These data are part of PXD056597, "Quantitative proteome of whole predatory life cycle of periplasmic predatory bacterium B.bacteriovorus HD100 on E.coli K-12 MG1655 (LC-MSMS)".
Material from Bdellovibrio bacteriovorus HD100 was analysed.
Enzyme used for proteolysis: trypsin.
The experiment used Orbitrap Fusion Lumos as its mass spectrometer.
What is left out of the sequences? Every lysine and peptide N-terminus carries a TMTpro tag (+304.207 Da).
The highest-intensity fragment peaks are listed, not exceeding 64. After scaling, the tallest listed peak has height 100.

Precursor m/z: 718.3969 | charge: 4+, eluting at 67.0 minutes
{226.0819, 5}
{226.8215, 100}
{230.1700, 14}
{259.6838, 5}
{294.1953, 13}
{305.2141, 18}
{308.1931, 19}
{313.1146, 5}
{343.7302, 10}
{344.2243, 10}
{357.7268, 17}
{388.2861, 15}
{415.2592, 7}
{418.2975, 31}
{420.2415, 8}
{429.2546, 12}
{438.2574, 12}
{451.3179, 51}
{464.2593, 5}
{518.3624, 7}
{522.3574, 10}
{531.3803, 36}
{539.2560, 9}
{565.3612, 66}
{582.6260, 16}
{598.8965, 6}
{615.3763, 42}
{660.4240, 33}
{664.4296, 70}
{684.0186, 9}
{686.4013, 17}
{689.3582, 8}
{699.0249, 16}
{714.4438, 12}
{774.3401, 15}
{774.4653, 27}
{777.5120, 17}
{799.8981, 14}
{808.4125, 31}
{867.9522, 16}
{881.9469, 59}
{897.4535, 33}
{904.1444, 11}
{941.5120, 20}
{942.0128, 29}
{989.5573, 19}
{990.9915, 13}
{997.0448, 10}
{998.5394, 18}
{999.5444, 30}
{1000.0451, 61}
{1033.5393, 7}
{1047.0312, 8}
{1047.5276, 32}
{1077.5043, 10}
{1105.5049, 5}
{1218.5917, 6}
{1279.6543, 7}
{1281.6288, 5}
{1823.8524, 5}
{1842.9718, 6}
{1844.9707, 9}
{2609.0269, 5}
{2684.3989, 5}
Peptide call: LLENTNPDEERFPPHIVNK (99%)
Formula: C116[13C]14H206N30[15N]4O38; Calculated monoisotopic mass: 2869.5583 Da; Precursor error: +0.1 ppm; Share of listed intensity explained: 46%; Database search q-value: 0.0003; Protein: Cyclic nucleotide-binding domain-containing protein (Bd2098, Q6MLB6); Organism: Bdellovibrio bacteriovorus; Measured neutral mass: 2869.558 Da; Order taken from the database: T5-N6, P7-R11, P13-H15
Fragment matches: whole tag at 305.2141, b1 at 418.2975, y1 at 451.3179, int HIVN at 464.2593, b2 at 531.3803, y2 at 565.3612, b3 at 660.4240, y3 at 664.4296, int PDEERF at 774.3401, b4 at 774.4653, y4 at 777.5120, b11-NH3(2+) at 799.8981, b11(2+) at 808.4125, b12(2+) at 881.9469, y13(2+) at 941.5120, y13(2+)+i at 942.0128, b6 at 989.5573, b15(2+) at 1047.5276